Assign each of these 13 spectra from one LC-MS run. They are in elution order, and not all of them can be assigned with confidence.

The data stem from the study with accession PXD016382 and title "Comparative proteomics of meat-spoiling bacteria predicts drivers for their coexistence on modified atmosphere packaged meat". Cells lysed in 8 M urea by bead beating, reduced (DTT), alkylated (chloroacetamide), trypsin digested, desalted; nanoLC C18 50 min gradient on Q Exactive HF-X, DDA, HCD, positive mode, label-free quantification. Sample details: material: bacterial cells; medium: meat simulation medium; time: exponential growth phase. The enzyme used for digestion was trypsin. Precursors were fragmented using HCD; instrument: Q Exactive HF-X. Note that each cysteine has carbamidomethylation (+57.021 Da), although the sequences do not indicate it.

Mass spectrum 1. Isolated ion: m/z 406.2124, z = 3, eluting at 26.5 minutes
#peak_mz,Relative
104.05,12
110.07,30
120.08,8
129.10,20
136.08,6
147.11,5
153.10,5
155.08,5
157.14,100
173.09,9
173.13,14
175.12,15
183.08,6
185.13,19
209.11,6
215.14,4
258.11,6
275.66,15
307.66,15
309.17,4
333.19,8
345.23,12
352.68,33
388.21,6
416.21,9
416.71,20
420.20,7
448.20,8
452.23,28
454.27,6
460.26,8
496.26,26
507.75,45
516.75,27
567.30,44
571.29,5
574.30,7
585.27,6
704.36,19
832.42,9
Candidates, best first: {"AIEAGAHAYASR": 0.99}
Matched intensity: 70%
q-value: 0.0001
Stretches of unproven order: A1-I2, A10-S11
Ion assignments: 110.07 is imm. H, 136.08 is imm. Y, 157.14 is a2, 175.12 is y1, 185.13 is b2, 209.11 is int(AH), 258.11 is int(EAG), 333.19 is y3, 352.68 is y6²⁺, 388.21 is y7²⁺, 416.71 is y8²⁺, 452.23 is y9²⁺, 496.26 is y4, 507.75 is y10-H2O²⁺, 516.75 is y10²⁺, 567.30 is y5, 704.36 is y6, 832.42 is y8

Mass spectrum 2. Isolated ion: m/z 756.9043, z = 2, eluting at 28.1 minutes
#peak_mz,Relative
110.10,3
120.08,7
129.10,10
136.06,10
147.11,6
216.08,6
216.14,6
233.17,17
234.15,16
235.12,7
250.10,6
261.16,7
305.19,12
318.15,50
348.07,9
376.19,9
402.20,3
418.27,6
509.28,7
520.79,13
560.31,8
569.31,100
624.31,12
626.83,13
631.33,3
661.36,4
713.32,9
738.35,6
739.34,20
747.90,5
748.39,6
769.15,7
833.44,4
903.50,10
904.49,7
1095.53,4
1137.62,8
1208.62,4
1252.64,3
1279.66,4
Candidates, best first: {"FIDPHNKNEIASK": 0.99}
Matched intensity: 65%
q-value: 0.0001
Protein: Leucine--tRNA ligase (leuS, A0AAW9K734)
Stretches of unproven order: F1-I2, N6-K7, N8-E9
Ion assignments: 120.08 is imm. F, 129.10 is y1-H2O, 147.11 is y1, 216.14 is y2-H2O, 233.17 is a2, 234.15 is y2, 235.12 is int(PH), 261.16 is b2, 305.19 is y3, 376.19 is b3, 418.27 is y4, 520.79 is y9²⁺, 560.31 is y10-H2O²⁺, 569.31 is y10²⁺, 626.83 is y11²⁺, 631.33 is b11-H2O²⁺, 661.36 is y6, 747.90 is parent-H2O²⁺, 748.39 is parent-NH3²⁺, 903.50 is y8, 1095.53 is b9, 1137.62 is y10, 1208.62 is b10, 1252.64 is y11, 1279.66 is b11

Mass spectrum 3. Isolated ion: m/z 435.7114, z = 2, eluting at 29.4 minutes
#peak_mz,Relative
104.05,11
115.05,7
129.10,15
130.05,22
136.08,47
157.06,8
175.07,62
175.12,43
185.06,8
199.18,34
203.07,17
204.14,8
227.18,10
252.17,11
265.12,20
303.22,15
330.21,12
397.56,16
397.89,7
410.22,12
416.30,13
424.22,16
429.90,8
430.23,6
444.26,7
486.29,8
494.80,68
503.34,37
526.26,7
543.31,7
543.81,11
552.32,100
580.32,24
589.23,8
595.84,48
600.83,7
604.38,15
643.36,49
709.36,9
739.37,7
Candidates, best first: {"MNVSYEK": 0.90}
Matched intensity: 9%
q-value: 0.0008
Protein: Peptide chain release factor 3 (prfC, A0AAW9K0V8)
Stretches of unproven order: N2-V3, S4-K7
Ion assignments: 104.05 is imm. M, 136.08 is imm. Y, 526.26 is y4, 739.37 is y6

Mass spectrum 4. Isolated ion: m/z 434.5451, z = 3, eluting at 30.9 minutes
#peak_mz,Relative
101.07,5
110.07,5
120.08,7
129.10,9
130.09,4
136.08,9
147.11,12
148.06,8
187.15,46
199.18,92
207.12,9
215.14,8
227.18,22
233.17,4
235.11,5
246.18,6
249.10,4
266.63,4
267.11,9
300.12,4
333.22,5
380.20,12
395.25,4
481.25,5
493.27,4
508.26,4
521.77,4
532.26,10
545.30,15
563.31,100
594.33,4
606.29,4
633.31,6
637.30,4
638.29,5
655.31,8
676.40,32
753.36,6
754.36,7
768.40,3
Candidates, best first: {"DGSGPYHYHLR": 0.60}
Ion assignments: 110.07 is imm. H, 136.08 is imm. Y, 521.77 is y8²⁺

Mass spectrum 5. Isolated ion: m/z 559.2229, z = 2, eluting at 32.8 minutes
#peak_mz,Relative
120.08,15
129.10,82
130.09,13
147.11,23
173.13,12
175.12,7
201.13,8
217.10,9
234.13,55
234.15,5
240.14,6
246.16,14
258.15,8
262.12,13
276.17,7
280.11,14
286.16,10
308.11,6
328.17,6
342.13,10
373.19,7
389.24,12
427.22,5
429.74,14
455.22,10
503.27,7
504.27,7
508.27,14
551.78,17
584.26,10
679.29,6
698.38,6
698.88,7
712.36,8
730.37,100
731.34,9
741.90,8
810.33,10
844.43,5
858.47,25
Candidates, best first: {"CFMATCGDR": 0.90}
Matched intensity: 10%
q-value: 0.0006
Protein: Allantoinase (allB, A0AAW9JXF0)
Stretches of unproven order: C1-F2, A4-D8
Ion assignments: 120.08 is imm. F, 175.12 is y1, 280.11 is a2, 308.11 is b2, 679.29 is y6, 810.33 is y7

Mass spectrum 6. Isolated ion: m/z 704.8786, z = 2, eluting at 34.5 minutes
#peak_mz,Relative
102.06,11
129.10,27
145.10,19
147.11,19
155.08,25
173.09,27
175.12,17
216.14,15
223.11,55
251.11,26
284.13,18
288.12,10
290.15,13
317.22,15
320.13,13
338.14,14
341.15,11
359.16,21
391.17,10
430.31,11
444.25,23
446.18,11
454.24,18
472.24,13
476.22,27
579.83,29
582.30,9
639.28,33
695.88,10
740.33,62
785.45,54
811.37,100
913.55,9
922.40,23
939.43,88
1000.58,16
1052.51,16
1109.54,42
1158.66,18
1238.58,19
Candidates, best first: {"SYSASKPEEIGLK": 0.65, "SYSASKPEELGIK": 0.30}
Ion assignments, assuming the first: 102.06 is imm. E, 129.10 is y1-H2O, 147.11 is y1, 223.11 is a2, 251.11 is b2, 317.22 is y3, 320.13 is b3-H2O, 338.14 is b3, 391.17 is b4-H2O, 430.31 is y4, 579.83 is y11²⁺, 695.88 is parent-H2O²⁺, 785.45 is y7, 913.55 is y8, 1000.58 is y9, 1158.66 is y11
Looks chimeric with: ATEGLQATYGEDR (2+), giving 173.09 is b2, 175.12 is y1, 290.15 is y2, 359.16 is b4, 472.24 is b5, 476.22 is y4, 639.28 is y5, 740.33 is y6, 811.37 is y7, 939.43 is y8, 1052.51 is y9, 1109.54 is y10, 1238.58 is y11

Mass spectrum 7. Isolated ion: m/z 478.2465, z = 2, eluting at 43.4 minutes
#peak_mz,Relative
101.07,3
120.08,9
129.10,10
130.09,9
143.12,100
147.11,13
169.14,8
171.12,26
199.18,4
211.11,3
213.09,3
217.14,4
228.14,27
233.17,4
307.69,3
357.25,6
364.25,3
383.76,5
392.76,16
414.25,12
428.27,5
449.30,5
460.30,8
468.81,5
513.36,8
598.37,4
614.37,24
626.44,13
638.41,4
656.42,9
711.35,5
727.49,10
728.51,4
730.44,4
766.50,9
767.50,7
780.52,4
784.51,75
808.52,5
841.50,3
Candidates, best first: {"LMWNYTK": 0.90}
Matched intensity: 6%
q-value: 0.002
Protein: ABC transporter ATP-binding protein (RAK27_16595, A0AAW9K7V0)
Stretches of unproven order: L1-M2, W3-T6
Ion assignments: 130.09 is y1-NH3, 147.11 is y1, 217.14 is a2, 711.35 is y5

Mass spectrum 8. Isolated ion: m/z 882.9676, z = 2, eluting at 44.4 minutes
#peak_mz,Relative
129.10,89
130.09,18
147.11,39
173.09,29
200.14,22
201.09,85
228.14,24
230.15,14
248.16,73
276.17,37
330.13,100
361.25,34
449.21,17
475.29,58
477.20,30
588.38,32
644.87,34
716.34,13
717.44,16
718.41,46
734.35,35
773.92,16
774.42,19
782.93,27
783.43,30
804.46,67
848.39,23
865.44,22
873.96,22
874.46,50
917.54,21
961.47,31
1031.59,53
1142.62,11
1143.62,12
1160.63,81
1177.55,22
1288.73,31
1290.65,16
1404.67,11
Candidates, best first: {"AEEFKENISEINLTK": 0.99}
Matched intensity: 95%
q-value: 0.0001
Protein: DNA gyrase subunit A (gyrA, A0AAW9K1X2)
Stretches of unproven order: A1-E2, S9-E10
Ion assignments: 129.10 is y1-H2O, 130.09 is y1-NH3, 147.11 is y1, 173.09 is a2, 200.14 is int(NI-CO), 201.09 is b2, 228.14 is int(NI), 230.15 is y2-H2O, 248.16 is y2, 276.17 is int(FK), 330.13 is b3, 361.25 is y3, 449.21 is a4, 475.29 is y4, 477.20 is b4, 588.38 is y5, 644.87 is y11²⁺, 716.34 is b6-H2O, 718.41 is y12²⁺, 734.35 is b6, 773.92 is y13-H2O²⁺, 774.42 is y13-NH3²⁺, 782.93 is y13²⁺, 783.43 is y13²⁺+i, 804.46 is y7, 848.39 is b7, 873.96 is parent-H2O²⁺, 874.46 is parent-NH3²⁺, 917.54 is y8, 961.47 is b8, 1031.59 is y9, 1142.62 is y10-H2O, 1160.63 is y10, 1177.55 is b10, 1288.73 is y11, 1404.67 is b12

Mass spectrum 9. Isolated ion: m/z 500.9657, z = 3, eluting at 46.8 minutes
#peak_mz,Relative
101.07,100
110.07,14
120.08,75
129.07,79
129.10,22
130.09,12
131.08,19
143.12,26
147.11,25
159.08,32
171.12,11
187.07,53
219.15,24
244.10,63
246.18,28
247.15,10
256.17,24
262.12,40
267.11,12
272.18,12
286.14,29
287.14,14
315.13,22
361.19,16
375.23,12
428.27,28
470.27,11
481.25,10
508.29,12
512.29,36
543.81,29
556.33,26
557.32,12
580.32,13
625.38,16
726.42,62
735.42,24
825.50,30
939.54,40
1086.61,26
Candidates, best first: {"HVTIGLGGPLQGVPR": 0.90}
Matched intensity: 19%
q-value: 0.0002
Protein: Formate--tetrahydrofolate ligase (fhs, A0AAW9K735)
Stretches of unproven order: H1-G5, L6-G8, P9-L10, G12-V13, P14-R15
Ion assignments: 101.07 is imm. Q, 110.07 is imm. H, 272.18 is y2, 428.27 is y4, 508.29 is b5, 556.33 is y5, 735.42 is b8
Looks chimeric with: GADAVFNVTIHEVK (3+), giving 129.07 is b2, 147.11 is y1, 244.10 is b3, 246.18 is y2, 315.13 is b4, 375.23 is y3, 512.29 is y4, 625.38 is y5, 726.42 is y6, 825.50 is y7, 939.54 is y8, 1086.61 is y9

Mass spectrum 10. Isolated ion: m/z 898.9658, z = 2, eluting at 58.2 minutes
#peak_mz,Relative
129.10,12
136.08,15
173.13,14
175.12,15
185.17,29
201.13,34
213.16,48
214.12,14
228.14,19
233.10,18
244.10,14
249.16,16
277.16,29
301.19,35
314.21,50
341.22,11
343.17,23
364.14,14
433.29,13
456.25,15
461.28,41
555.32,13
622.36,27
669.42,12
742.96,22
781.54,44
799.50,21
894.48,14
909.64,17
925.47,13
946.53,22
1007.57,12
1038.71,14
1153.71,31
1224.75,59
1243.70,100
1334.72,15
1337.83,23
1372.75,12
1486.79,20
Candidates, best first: {"TMMVAQQLYEGISLGR": 0.90}
Matched intensity: 11%
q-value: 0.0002
Stretches of unproven order: T1-M2, A5-Q7, Y9-G15
Ion assignments: 136.08 is imm. Y, 175.12 is y1, 233.10 is b2, 364.14 is b3, 894.48 is y8, 1007.57 is y9, 1334.72 is y12
Looks chimeric with: SILFIADEKPVLVVVR (2+), giving 201.13 is b2, 314.21 is b3, 461.28 is b4, 781.54 is y7, 909.64 is y8, 1153.71 is y10, 1224.75 is y11, 1337.83 is y12

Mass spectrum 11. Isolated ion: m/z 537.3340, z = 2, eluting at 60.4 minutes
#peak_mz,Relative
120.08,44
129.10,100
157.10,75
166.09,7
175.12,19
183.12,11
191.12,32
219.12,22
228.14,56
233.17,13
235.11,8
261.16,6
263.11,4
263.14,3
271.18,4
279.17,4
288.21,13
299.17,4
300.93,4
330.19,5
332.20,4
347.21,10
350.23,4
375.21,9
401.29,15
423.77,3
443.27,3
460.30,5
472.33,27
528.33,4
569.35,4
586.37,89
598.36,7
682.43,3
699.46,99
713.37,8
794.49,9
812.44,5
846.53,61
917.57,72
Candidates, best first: {"GVAFLNAILR": 0.90, "GVAFLNALLR": 0.10}
Matched intensity: 90%
Stretches of unproven order: G1-V2
Ion assignments, assuming the first: 120.08 is imm. F, 129.10 is a2, 157.10 is b2, 175.12 is y1, 191.12 is int(AF-CO), 219.12 is int(AF), 228.14 is b3, 233.17 is int(FL-CO), 261.16 is int(FL), 271.18 is y2-NH3, 288.21 is y2, 299.17 is int(LNA), 332.20 is int(AFL), 347.21 is a4, 350.23 is y6²⁺, 375.21 is b4, 401.29 is y3, 423.77 is y7²⁺, 472.33 is y4, 528.33 is parent-H2O²⁺, 569.35 is y5-NH3, 586.37 is y5, 682.43 is y6-NH3, 699.46 is y6, 846.53 is y7, 917.57 is y8

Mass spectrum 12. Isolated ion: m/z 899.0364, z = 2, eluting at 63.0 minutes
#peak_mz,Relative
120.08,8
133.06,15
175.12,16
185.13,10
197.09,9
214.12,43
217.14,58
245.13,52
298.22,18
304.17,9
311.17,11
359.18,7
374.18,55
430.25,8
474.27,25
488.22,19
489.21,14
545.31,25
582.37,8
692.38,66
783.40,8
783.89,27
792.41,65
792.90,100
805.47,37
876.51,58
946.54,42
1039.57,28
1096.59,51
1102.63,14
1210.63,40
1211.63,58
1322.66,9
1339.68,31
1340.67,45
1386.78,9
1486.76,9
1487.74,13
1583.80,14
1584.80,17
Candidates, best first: {"ALIIGGGIGVPPLYELSK": 0.90}
Matched intensity: 9%
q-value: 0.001
Protein: Dihydroorotate dehydrogenase B (NAD(+)), electron transfer subunit (pyrK, A0AAW9K6H8)
Stretches of unproven order: A1-L2, G9-V10, P11-K18
Ion assignments: 185.13 is b2, 298.22 is b3, 582.37 is b7, 946.54 is y8, 1102.63 is y10, 1386.78 is y14
Looks chimeric with: VNPFENGYAIFAGLER (2+), giving 175.12 is y1, 214.12 is b2, 304.17 is y2, 311.17 is b3, 474.27 is y4, 545.31 is y5, 692.38 is y6, 805.47 is y7, 876.51 is y8, 1039.57 is y9, 1096.59 is y10, 1210.63 is y11, 1339.68 is y12, 1486.76 is y13, 1583.80 is y14

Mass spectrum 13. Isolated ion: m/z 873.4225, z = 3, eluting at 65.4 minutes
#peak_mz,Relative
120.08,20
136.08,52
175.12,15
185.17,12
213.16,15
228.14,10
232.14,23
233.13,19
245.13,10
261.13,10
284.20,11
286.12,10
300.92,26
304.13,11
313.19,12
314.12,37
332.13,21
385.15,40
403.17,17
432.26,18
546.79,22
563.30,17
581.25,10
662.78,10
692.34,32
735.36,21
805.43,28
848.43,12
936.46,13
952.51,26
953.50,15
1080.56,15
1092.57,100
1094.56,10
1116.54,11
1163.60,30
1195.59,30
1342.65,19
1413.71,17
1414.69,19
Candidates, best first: {"TM[Oxidation]NEKEDDLSYLAPFLYSFYR": 0.90}
Matched intensity: 35%
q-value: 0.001
Protein: GNAT family N-acetyltransferase (RAK27_01375, A0AAW9JYM9)
Stretches of unproven order: T1-L12, P14-F15, Y17-Y20
Ion assignments: 120.08 is imm. F, 136.08 is imm. Y, 175.12 is y1, 546.79 is y8²⁺, 581.25 is b10-H2O²⁺, 662.78 is b11-H2O²⁺, 735.36 is y5, 848.43 is y6, 1092.57 is y8, 1163.60 is y9